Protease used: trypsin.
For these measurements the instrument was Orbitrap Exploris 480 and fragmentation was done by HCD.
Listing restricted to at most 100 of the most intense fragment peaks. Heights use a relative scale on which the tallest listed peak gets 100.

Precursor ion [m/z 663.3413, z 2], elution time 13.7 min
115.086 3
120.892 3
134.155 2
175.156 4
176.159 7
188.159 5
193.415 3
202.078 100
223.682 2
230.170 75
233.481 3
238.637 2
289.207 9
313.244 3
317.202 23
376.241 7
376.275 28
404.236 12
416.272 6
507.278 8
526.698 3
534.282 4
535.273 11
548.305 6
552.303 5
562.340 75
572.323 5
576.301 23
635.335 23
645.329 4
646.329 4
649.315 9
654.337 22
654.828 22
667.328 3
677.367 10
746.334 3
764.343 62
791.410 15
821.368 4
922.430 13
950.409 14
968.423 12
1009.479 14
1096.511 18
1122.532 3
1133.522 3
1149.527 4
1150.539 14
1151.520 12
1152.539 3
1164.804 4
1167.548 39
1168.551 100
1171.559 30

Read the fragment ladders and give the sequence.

Precursor: m/z 663.3413; charge: 2+; neutral mass: 1324.668 Da.

From a start of water plus a proton (19.018), the y ions read from the C-terminal end:
y1 376.275: +357.257 = K(+229.16)
y(n) 562.340: +186.065 = possibly W, or A + D, or E + G
y(n) 677.367: +115.027 = D
y(n) 791.410: +114.043 = N
y(n) 1009.479: +218.069 = possibly A + M(+15.99), or M + S
Delta (MH+ - last y): 316.20 = S with the terminal +229.16

Here is the b series, read from the N-terminus and starting from a proton (1.007):
b1 317.202: +316.195 = S with the terminal +229.16
b2 404.236: +87.034 = S
b3 535.273: +131.037 = M
b4 649.315: +114.042 = N
b5 764.343: +115.028 = D
b6 821.368: +57.025 = G
b7 950.409: +129.041 = E
Step from the final b ion to the whole peptide (MH+ - H2O): 357.26 = K(+229.16)

The peptide in the match is (tmt)-SSMNDGEK(tmt), at 1324.670 Da by calculation.

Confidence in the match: firm, 99%
Interpreted peaks: y1 = 376.28, y3 = 562.34, y4 = 677.37, y5 = 791.41, y7 = 1009.48, b1 = 317.20, b2 = 404.24, b3 = 535.27, b4 = 649.32, b5 = 764.34, b6 = 821.37, b7 = 950.41, b5-H2O = 746.33, a1 = 289.21, a2 = 376.24, a3 = 507.28, prec-H2O²⁺ = 654.34, prec-NH3²⁺ = 654.83, intact tag = 230.17